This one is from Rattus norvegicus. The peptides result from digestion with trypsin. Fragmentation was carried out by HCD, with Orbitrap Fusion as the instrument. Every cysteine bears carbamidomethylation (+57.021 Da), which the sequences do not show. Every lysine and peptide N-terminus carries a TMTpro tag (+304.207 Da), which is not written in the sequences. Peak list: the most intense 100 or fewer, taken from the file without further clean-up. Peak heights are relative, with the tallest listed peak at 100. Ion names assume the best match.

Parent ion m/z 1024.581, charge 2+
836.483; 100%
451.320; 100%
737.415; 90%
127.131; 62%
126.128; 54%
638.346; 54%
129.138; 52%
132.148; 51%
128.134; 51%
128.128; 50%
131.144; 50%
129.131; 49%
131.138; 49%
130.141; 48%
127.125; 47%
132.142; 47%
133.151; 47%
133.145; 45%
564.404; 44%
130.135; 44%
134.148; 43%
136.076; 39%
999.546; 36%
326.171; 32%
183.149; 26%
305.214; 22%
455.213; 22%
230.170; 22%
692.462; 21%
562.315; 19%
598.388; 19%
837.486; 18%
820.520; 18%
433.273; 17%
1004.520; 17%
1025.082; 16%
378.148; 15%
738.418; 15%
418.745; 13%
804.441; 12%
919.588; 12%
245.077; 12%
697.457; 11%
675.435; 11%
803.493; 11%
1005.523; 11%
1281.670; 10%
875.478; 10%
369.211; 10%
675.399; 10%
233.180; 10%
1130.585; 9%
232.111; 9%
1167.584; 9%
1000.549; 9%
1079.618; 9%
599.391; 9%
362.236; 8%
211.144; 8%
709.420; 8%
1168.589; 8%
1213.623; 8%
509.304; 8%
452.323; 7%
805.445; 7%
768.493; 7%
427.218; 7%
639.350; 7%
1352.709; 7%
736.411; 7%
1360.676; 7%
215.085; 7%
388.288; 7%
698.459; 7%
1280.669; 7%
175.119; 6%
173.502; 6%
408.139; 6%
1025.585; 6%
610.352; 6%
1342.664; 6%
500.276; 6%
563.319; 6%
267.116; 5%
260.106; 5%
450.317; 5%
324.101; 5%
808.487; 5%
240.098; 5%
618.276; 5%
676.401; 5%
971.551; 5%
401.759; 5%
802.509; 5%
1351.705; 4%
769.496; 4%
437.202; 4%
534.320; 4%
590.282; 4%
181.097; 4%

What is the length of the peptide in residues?
The peptide has 12 residues.

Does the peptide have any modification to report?
No reportable modification.

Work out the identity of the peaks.
451.320,y1 +K
598.388,y2 +F
697.457,y3 +V
768.493,y4 +A
433.273,b1 +Q
562.315,b2 +E
675.399,b3 +L
804.441,b4 +E
875.478,b5 +A
1004.520,b6 +E
1167.584,b7 +Y
1280.669,b8 +L
1351.705,b9 +A
534.320,a2
136.076,Imm-Y
305.214,cleaved tag
126.128,reporter ion
127.125,reporter ion
127.131,reporter ion
128.128,reporter ion
128.134,reporter ion
129.131,reporter ion
129.138,reporter ion
130.135,reporter ion
130.141,reporter ion
131.138,reporter ion
131.144,reporter ion
132.142,reporter ion
132.148,reporter ion
133.145,reporter ion
133.151,reporter ion
134.148,reporter ion
452.323,y1 isotope
563.319,b2 isotope
599.391,y2 isotope
676.401,b3 isotope
698.459,y3 isotope
769.496,y4 isotope
805.445,b4 isotope
1005.523,b6 isotope
1168.589,b7 isotope
1281.670,b8 isotope
1352.709,b9 isotope

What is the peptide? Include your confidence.
1) QELEAEYLAVFK - confident, 99%

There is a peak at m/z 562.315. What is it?
For m/z 562.315, the assignment is b2: the first 2 residues (QE), charge 1+.

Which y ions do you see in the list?
y1, y2, y3 and y4.